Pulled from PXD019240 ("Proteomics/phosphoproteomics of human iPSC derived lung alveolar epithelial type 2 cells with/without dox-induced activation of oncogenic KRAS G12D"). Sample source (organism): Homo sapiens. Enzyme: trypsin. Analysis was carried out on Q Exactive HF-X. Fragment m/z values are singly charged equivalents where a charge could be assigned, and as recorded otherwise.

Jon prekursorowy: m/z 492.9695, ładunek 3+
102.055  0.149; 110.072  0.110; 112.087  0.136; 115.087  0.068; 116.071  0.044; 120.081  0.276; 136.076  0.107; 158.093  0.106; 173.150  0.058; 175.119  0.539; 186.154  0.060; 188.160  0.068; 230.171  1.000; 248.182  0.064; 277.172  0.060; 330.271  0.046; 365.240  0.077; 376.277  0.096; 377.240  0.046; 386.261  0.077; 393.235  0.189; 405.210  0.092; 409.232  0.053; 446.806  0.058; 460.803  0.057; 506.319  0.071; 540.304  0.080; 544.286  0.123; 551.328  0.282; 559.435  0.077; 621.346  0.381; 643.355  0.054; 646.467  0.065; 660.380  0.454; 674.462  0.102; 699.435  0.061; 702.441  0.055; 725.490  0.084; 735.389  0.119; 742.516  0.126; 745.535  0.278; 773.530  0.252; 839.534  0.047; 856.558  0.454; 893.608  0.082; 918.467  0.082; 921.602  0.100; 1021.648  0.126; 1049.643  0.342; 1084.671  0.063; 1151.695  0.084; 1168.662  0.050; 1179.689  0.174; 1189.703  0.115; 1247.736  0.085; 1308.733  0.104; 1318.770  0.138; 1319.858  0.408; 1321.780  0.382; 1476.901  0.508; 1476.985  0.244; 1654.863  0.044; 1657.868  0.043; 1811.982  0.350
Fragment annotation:
R-NH3 immonium 112.087
Y immonium 136.076
y1-NH3 158.093
y1 175.119
cleaved tag 230.171
a1 365.240
b1 393.235
b2 506.319
b3 621.346
y4-NH3 725.490
b4 735.389
y4 742.516
y5-NH3 839.534
y5 856.558
y7 1084.671
b6 1189.703
precursor 1476.901
Leading candidate: (+229.16)-YIDNPK(+229.16)LR, confident, 99%
PTMs: a TMT 6/10/11-plex tag on the N-terminus and a TMT 6/10/11-plex tag on K6
Chemical formula: C62[13C]8H115N15[15N]2O17
Mass error: +0.1 ppm
Explained intensity: 40%
Backbone bonds with an ion: 6 of 7
Precursor neutral mass: 1475.887 Da
Residues the ladder does not order: P5-K6